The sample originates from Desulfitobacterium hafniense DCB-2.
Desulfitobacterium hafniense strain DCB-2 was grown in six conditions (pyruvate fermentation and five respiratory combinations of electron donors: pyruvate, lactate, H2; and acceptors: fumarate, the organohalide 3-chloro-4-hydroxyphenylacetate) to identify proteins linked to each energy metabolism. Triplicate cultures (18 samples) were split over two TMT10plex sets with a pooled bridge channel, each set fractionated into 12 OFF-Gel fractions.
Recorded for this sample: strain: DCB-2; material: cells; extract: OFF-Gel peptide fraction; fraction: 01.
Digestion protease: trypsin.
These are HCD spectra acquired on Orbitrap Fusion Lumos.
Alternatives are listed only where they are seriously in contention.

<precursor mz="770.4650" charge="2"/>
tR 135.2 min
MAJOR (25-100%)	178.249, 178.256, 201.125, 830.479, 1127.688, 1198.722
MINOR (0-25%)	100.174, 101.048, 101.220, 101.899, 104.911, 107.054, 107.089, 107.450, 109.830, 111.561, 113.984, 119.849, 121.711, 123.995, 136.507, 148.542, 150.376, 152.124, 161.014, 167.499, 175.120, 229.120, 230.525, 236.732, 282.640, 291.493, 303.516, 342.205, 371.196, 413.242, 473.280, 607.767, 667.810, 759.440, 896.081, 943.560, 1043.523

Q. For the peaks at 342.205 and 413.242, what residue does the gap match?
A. Difference 71.037, in line with alanine (A) (residue mass 71.037).

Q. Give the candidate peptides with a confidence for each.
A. DLLAALLATEALLGR, 99%

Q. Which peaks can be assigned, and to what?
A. y1 = 175.120; a2 = 201.125; b2 = 229.120; b3 = 342.205; b4 = 413.242; y7 = 759.440; y8 = 830.479; y9 = 943.560; y11 = 1127.688; y12 = 1198.722

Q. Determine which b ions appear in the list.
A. b2, b3 and b4.